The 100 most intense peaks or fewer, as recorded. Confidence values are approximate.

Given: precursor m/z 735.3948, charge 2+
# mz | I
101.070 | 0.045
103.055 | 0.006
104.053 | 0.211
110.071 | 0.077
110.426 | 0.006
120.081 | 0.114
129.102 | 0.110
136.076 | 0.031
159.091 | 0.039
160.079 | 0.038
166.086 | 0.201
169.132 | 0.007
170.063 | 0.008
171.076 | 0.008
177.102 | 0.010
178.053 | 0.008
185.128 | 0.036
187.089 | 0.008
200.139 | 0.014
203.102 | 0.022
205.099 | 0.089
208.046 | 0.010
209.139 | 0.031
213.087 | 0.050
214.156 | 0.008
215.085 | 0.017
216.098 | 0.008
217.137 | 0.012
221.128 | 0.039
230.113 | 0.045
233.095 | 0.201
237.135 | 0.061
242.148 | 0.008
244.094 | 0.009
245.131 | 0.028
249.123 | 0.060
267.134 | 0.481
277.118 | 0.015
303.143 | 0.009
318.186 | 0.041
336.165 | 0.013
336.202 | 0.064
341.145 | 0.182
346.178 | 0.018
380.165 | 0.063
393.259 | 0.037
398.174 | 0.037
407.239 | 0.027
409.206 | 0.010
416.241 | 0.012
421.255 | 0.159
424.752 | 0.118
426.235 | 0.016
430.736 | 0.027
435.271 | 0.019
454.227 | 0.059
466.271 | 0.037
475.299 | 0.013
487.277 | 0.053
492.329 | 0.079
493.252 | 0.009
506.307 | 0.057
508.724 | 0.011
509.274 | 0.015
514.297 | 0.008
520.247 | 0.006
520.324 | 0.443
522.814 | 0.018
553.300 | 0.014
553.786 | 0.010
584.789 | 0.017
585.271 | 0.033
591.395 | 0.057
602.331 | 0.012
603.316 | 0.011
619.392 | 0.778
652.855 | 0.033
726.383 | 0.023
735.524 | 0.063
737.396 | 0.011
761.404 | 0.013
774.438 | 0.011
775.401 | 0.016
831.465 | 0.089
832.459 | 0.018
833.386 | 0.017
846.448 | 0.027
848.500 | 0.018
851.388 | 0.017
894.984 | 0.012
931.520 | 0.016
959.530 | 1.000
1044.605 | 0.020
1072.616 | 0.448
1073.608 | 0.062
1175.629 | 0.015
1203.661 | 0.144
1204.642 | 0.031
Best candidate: IAVHVVPDQLMTF - confident
Error: +0.2 ppm; Intensity explained: 82%; Backbone bonds with an ion: 9 of 12; Taxon: Mus musculus; Observed mass: 1468.775 Da; Order not shown by the fragments: I1-A2, V3-H4, P7-D8
Annotation:
101.070 → imm Q
104.053 → imm M
110.071 → imm H
120.081 → imm F
166.086 → y1
185.128 → b2
205.099 → int MT-CO
209.139 → int VH-CO
213.087 → int PD
214.156 → int QL-CO
215.085 → int MT-H2O
216.098 → int DQ-CO
217.137 → int LM-CO
233.095 → int MT
237.135 → int VH
242.148 → int QL
244.094 → int DQ
245.131 → int LM
249.123 → y2-H2O
267.134 → y2
336.202 → int VHV
341.145 → int PDQ
346.178 → int LMT
380.165 → y3-H2O
393.259 → a4
398.174 → y3
407.239 → int AVHV
416.241 → b8 2+
421.255 → b4
435.271 → int VHVV
454.227 → int PDQL
492.329 → a5
493.252 → y4-H2O
520.324 → b5
584.789 → y10-H2O 2+
585.271 → int PDQLM
591.395 → a6
602.331 → b11 2+
619.392 → b6
652.855 → b12 2+
726.383 → p-H2O 2+
831.465 → b8
833.386 → y7-H2O
851.388 → y7
959.530 → b9
1072.616 → b10
1203.661 → b11

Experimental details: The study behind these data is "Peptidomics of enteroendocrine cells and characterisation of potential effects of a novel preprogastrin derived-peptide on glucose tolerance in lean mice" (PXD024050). Derived from Mus musculus. No digest: the peptides were measured without adding a protease. The experiment used Q Exactive as its mass spectrometer.